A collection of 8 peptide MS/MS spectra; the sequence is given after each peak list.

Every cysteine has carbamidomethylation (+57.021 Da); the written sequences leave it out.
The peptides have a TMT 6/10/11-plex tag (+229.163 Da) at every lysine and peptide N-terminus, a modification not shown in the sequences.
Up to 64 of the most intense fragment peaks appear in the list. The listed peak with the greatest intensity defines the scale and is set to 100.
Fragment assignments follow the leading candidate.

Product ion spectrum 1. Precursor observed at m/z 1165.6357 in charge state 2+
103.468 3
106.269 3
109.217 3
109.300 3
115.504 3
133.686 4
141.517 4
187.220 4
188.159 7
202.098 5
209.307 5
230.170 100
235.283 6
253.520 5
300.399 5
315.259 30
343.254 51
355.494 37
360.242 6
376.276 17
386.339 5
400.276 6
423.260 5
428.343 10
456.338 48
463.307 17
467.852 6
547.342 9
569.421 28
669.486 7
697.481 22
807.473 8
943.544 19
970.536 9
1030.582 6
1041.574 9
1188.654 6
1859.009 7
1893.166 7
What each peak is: 230.170 cleaved tag; 315.259 a1; 343.254 b1; 376.276 y1; 428.343 a2; 456.338 b2; 463.307 y2; 569.421 b3; 669.486 a4; 697.481 b4; 807.473 y6; 943.544 b6; 970.536 y7; 1030.582 b7; 1041.574 y8; 1188.654 b9
Putative IDs:
#1 LLLQMDSSATAYGSTVSK: 99%
Precursor neutral mass: 2329.257 Da
Residues whose order the peaks leave open: M5-D6, S8-A9, G13-V16

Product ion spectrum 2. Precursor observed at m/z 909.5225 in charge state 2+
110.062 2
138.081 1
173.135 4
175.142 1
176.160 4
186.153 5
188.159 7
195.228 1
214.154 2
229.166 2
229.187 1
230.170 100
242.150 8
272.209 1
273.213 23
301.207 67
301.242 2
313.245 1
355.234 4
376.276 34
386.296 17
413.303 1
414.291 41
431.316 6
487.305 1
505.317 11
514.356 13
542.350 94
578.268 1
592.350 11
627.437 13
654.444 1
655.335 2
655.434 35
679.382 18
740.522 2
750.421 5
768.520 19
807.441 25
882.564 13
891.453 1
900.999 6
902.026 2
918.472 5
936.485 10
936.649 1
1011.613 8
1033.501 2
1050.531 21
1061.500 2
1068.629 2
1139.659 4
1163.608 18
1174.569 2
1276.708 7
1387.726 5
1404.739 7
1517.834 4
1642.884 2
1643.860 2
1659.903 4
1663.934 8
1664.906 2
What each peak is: 214.154 int. IQ-CO; 230.170 cleaved tag; 242.150 int. IQ; 273.213 a1; 301.207 b1; 355.234 int. IQI; 376.276 y1; 386.296 a2; 414.291 b2; 487.305 y2-H2O; 505.317 y2; 514.356 a3; 542.350 b3; 592.350 y3; 627.437 a4; 655.434 b4; 679.382 y4; 740.522 a5; 750.421 y5; 768.520 b5; 807.441 y6; 882.564 b6; 900.999 parent-NH3 2+; 918.472 y7-H2O; 936.485 y7; 1011.613 b7; 1033.501 y8-NH3; 1050.531 y8; 1068.629 b8; 1139.659 b9; 1163.608 y9; 1276.708 y10; 1387.726 y11-NH3; 1404.739 y11; 1517.834 y12
Putative IDs:
#1 AIQILNEGASSEK: 99%
Precursor neutral mass: 1817.030 Da
Residues whose order the peaks leave open: none

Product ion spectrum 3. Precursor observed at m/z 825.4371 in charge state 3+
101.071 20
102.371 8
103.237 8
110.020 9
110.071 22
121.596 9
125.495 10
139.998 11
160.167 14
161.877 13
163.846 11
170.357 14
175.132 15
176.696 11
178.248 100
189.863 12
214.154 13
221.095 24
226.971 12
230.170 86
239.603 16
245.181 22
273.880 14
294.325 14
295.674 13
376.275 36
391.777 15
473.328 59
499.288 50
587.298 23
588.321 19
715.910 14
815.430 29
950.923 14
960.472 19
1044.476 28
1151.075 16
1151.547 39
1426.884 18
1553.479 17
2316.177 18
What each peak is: 230.170 cleaved tag; 376.275 y1; 473.328 y2; 587.298 b3; 588.321 int. DDK; 715.910 y8 2+; 815.430 b10 2+; 960.472 y6; 1044.476 b7
Putative IDs:
#1 NENLNDDKLDEENPK: 90%
Precursor neutral mass: 2473.289 Da
Residues whose order the peaks leave open: N1-N3, L4-D7, K8-L9, E11-N13

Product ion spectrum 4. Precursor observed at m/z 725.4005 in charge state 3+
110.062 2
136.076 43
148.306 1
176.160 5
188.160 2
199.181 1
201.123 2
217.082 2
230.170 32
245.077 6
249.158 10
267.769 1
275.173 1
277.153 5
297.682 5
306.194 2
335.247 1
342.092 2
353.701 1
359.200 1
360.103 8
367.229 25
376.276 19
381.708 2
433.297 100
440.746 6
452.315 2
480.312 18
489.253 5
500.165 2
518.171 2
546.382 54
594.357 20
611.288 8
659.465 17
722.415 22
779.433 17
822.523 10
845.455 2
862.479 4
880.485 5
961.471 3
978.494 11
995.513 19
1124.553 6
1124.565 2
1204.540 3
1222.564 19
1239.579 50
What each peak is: 136.076 imm Y; 217.082 int. TD; 230.170 cleaved tag; 245.077 int. DE; 249.158 int. IY-CO; 277.153 int. IY; 297.682 b3 2+; 342.092 int. DED-H2O; 360.103 int. DED; 367.229 b1; 376.276 y1; 381.708 b5-NH3 2+; 433.297 y2; 440.746 b6 2+; 452.315 a2; 480.312 b2; 489.253 b7-H2O 2+; 546.382 y3; 594.357 b3; 611.288 b9-H2O 2+; 659.465 y4; 722.415 b4; 779.433 b5; 822.523 y5; 862.479 b6-H2O; 880.485 b6; 978.494 b7-NH3; 995.513 b7; 1124.553 b8; 1222.564 b9-NH3; 1239.579 b9
Putative IDs:
#1 HLNQGTDEDIYLLGK: 99%
Precursor neutral mass: 2173.180 Da
Residues whose order the peaks leave open: none

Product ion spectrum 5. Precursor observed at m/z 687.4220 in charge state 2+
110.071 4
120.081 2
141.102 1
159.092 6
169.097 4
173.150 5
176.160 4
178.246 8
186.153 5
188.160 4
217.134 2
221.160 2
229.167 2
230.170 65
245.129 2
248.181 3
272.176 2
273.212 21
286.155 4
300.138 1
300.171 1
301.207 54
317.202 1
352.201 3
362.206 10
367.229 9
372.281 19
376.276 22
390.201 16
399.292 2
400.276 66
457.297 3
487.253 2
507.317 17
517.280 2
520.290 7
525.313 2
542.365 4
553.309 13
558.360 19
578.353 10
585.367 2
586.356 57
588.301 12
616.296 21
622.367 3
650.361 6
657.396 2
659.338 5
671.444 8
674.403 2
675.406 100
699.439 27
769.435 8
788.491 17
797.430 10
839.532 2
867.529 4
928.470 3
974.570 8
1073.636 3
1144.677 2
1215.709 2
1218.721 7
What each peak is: 141.102 int. PA-CO; 159.092 imm W; 169.097 int. PA; 230.170 cleaved tag; 272.176 int. WL-CO; 273.212 a1; 286.155 int. VW; 300.138 int. PAM; 300.171 int. WL; 301.207 b1; 372.281 a2; 376.276 y1; 400.276 b2; 507.317 y2; 558.360 a3; 578.353 y3; 586.356 b3; 657.396 y4-H2O; 671.444 a4; 675.406 y4; 699.439 b4; 788.491 y5; 839.532 a6; 867.529 b6; 974.570 y6; 1073.636 y7
Putative IDs:
#1 AVWLPAMK: 99%
Precursor neutral mass: 1372.829 Da
Residues whose order the peaks leave open: none

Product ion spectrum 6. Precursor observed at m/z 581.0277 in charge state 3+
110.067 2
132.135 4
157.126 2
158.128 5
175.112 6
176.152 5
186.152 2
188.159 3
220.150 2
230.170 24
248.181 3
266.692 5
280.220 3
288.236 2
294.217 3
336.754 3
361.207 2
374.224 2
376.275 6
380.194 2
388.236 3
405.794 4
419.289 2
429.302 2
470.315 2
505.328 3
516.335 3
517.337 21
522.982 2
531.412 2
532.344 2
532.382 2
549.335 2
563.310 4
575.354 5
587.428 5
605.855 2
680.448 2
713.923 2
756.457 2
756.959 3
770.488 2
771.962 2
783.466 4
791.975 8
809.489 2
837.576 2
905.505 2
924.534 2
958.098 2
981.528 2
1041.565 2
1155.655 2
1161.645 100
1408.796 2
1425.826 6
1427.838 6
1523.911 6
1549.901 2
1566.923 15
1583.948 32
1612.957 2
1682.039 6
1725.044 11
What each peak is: 230.170 cleaved tag; 266.692 y2 2+; 294.217 b1 2+; 388.236 y4 2+; 419.289 b3 2+; 532.382 y2; 575.354 parent-NH3 3+; 587.428 b1; 837.576 b3; 1041.565 y6
Putative IDs:
#1 KIHENEKR: 90%
Precursor neutral mass: 1740.061 Da
Residues whose order the peaks leave open: N5-E6, K7-R8

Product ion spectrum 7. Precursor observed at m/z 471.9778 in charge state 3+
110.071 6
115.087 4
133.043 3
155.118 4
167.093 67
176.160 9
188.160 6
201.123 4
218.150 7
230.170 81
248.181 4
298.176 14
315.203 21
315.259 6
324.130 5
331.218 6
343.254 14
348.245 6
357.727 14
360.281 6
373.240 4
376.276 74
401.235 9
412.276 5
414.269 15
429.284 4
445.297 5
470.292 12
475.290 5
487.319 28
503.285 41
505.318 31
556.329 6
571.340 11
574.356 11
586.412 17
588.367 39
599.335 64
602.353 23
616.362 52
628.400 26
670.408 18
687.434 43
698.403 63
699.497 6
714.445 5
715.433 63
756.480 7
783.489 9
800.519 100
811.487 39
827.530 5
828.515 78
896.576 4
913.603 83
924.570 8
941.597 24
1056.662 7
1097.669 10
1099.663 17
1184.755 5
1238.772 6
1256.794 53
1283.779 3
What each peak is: 230.170 cleaved tag; 331.218 b1; 376.276 y1; 470.292 b2-NH3; 487.319 b2; 586.412 y3; 588.367 a3; 599.335 b3-NH3; 616.362 b3; 687.434 a4; 698.403 b4-NH3; 699.497 y4; 715.433 b4; 800.519 a5; 811.487 b5-NH3; 828.515 b5; 913.603 a6; 924.570 b6-NH3; 941.597 b6
Putative IDs:
#1 TREVLLPK: 99%
Precursor neutral mass: 1412.912 Da
Residues whose order the peaks leave open: none

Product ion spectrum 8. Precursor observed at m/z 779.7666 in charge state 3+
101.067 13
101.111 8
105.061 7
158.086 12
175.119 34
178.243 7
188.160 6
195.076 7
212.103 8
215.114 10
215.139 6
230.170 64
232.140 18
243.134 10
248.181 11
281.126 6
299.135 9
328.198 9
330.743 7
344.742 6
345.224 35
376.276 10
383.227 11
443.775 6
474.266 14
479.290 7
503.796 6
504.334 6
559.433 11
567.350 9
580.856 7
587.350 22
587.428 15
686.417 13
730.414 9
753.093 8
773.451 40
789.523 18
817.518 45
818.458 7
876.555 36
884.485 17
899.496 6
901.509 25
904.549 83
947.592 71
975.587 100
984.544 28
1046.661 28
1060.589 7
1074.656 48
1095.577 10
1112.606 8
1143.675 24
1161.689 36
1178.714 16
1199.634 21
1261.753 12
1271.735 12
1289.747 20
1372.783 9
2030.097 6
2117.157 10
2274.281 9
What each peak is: 175.119 y1; 215.114 y2-NH3; 215.139 int. IE-CO; 230.170 cleaved tag; 232.140 y2; 243.134 int. IE; 328.198 y3-NH3; 344.742 b2 2+; 345.224 y3; 443.775 b4-H2O 2+; 474.266 y4; 479.290 b5-H2O 2+; 559.433 a1; 587.350 y5; 587.428 b1; 686.417 y6; 773.451 y7; 789.523 a3; 817.518 b3; 876.555 a4; 884.485 y8-NH3; 901.509 y8; 904.549 b4; 947.592 a5; 975.587 b5; 984.544 y9-CH4SO; 1046.661 a6; 1074.656 b6; 1112.606 y10-CH4SO; 1143.675 b7-H2O; 1161.689 b7; 1199.634 y11-CH4SO; 1261.753 a8; 1271.735 b8-H2O; 1289.747 b8; 1372.783 b9-CH4SO
Putative IDs:
#1 KTESAVSQM(+15.99)QSVIELGR: 99%
Precursor neutral mass: 2336.278 Da
Residues whose order the peaks leave open: none

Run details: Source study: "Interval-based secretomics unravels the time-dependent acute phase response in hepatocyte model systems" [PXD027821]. Species: Homo sapiens. Protease used: trypsin. Instrument | Q Exactive.